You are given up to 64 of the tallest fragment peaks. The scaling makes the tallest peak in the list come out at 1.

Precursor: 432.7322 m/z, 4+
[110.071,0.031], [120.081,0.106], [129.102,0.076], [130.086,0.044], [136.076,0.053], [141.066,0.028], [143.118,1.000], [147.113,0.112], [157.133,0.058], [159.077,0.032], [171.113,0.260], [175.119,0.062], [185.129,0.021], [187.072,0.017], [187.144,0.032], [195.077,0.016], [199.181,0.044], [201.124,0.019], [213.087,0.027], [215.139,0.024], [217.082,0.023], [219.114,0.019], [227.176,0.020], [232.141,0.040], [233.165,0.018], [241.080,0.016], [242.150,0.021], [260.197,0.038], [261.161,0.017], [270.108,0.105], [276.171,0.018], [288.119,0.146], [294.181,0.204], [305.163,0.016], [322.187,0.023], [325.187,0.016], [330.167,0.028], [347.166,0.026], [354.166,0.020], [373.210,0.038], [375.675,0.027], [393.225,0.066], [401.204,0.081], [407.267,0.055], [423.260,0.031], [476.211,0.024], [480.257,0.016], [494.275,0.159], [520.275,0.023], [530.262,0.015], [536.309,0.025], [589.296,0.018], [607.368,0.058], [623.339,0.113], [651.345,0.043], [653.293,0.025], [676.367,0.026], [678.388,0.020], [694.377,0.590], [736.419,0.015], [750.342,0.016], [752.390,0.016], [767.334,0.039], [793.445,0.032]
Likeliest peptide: SELALSALGGC[+57.0215]VFYLK (confidence 90%)
Modifications: carbamidomethylation on C11; Formula: C79H126N18O23S; Error: +1.9 ppm; Matched intensity: 14%; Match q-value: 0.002; Protein: DNA mismatch repair protein Msh6 (MSH6, P52701); Residues: 677-692
Peak labels: 120.081 is imm F, 129.102 is y1-H2O, 130.086 is y1-NH3, 136.076 is imm Y, 147.113 is y1, 217.082 is b2, 260.197 is y2, 330.167 is b3, 373.210 is a4, 401.204 is b4, 423.260 is y3
Probably mixed in: AVASEIFK [z=2] - 171.113 is b2, 242.150 is b3, 294.181 is y2, 407.267 is y3, 536.309 is y4, 623.339 is y5, 694.377 is y6, 793.445 is y7

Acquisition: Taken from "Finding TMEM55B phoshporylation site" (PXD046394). The sample was obtained from Homo sapiens. Sample details: strain: U2OS; material: cells; genotype: TMEM55B wild type-GFP expression (adenovirus); treatment: sodium arsenite; dose: 300 µM; time: 2 h; extract: GFP pull-down, gel band, chymotrypsin digest. Instrument = Orbitrap Fusion Lumos; fragmentation = HCD.